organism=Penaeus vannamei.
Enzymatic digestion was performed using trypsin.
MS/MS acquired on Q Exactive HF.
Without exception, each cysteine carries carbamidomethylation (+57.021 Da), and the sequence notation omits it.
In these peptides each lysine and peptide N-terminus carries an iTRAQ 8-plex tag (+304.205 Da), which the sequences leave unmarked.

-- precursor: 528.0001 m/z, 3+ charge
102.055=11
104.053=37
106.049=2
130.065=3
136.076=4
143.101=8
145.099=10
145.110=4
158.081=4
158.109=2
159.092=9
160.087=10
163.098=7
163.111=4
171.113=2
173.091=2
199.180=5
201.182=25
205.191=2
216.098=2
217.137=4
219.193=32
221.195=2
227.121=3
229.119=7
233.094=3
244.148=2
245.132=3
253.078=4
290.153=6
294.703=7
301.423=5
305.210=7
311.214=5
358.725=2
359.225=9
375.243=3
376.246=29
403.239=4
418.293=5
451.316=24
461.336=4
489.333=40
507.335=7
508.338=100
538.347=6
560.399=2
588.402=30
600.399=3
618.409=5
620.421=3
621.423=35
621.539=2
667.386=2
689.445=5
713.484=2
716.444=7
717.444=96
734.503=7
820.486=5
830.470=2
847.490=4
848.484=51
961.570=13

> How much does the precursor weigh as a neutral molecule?
From (m/z − 1.00728) × 3 we get 1580.978 Da.

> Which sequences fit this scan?
AIVEMLIGK
Certainty: 99%

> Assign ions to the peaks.
451.32 [y1], 508.34 [y2], 621.42 [y3], 311.21 [y3++], 734.50 [y4], 376.25 [b1], 489.33 [b2], 588.40 [b3], 717.44 [b4], 848.48 [b5], 961.57 [b6], 830.47 [b5-H2O], 461.34 [a2], 560.40 [a3], 689.45 [a4], 820.49 [a5], 171.11 [internal IG], 217.14 [internal ML-CO], 229.12 [internal VE], 245.13 [internal ML], 102.06 [Imm-E], 104.05 [Imm-M], 305.21 [tag ion]

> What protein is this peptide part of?
Serine/threonine-protein phosphatase 6 regulatory ankyrin repeat subunit A (C7M84_024982, A0A3R7QKL9), residues 47 to 55 (shared; other genes: 1).

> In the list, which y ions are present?
y1, y2, y3 and y4.

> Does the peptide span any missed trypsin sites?
No.

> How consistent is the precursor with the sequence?
theoretical_mz=528.0001; error=0.0 ppm.